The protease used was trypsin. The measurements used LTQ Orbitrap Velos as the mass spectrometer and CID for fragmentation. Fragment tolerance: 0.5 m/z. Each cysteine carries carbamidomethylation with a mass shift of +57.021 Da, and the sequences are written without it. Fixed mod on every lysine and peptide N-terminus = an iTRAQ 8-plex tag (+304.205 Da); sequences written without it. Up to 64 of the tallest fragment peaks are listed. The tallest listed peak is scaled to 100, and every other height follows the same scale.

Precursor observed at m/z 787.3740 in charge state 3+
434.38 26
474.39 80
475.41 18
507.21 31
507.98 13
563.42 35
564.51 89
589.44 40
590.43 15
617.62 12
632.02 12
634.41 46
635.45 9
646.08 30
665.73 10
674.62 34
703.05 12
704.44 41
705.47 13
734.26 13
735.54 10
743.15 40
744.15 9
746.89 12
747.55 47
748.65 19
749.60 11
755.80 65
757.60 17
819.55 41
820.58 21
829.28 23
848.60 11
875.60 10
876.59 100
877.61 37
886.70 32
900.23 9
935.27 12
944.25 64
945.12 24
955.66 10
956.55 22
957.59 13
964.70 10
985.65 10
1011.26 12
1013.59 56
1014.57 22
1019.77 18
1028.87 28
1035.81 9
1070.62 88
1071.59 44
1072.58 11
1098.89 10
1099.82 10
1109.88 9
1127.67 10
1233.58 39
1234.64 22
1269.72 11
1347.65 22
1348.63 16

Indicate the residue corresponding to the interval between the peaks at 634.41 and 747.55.
The spacing of 113.14 matches leucine or isoleucine (L/I), whose residue mass is 113.08.

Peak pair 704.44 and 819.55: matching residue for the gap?
The interval measures 115.11 and matches aspartate (D), residue mass 115.03.

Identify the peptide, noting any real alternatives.
* EEAIEHNYGGHDDDLSVR (99%)

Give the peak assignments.
b1 434.38
y4 474.39
y4 M+1 475.41
y9^2 or b6^2 507.21
b2 563.42
b7^2 564.51
y5 589.44
y5 M+1 590.43
y11^2 617.62
b3 634.41
b3 M+1 635.45
b8^2 646.08
b9^2 or y12^2 674.62
b10^2 703.05
y6 704.44
y6 M+1 705.47
y13^2 743.15
b4 747.55
b4 M+1 748.65
y7 819.55
y7 M+1 820.58
b12^2 829.28
a5 848.60
b5 876.59
b5 M+1 877.61
b13^2 886.70
b14^2 944.25
y8 956.55
y8 M+1 957.59
a6 985.65
y9 or b6 1013.59
y10 1070.62
y10 M+1 1071.59
b7 1127.67
y11 1233.58
y11 M+1 1234.64
y12 or b9 1347.65

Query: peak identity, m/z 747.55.
Ion: b4. m/z: 747.55. Corresponds to the first 4 residues (EEAI), charge 1+.

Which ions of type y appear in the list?
y4, y5, y6, y7, y8, y10, y11 and y13.

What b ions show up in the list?
b1, b2, b3, b4, b5, b7, b8, b10, b12, b13 and b14.

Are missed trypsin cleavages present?
No missed cleavages.